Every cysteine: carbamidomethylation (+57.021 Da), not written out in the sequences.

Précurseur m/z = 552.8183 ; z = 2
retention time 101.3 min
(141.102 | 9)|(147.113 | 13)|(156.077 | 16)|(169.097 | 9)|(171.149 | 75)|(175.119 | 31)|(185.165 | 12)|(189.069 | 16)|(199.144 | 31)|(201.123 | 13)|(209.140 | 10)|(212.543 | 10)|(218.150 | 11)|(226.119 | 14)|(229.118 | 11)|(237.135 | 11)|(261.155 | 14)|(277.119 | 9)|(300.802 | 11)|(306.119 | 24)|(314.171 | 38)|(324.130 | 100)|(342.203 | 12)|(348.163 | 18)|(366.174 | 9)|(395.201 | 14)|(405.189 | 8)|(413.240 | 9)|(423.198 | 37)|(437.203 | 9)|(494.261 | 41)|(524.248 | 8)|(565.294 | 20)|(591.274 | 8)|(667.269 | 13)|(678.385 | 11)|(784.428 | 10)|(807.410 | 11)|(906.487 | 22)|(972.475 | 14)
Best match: VVDLLAP(+15.99)YAK
Estimated probability: 0.75
Lower-ranked matches: something else - 0.25
Neutral mass: 1103.622 Da
Fragment matches: 147.113 -> y1, 218.150 -> y2, 494.261 -> y4, 565.294 -> y5, 678.385 -> y6, 906.487 -> y8, 199.144 -> b2, 314.171 -> b3, 201.123 -> y2-NH3, 171.149 -> a2, 342.203 -> int. DLL, 413.240 -> int. DLLA

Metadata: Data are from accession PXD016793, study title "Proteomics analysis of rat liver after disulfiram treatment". Material from Rattus norvegicus was analysed. The sample: strain: Sprague-Dawley; material: liver; treatment: none (standard diet alone); dose: 0 mg/kg body weight; medium: standard diet; time: 12 weeks. enzyme=trypsin. Setup: Q Exactive, HCD.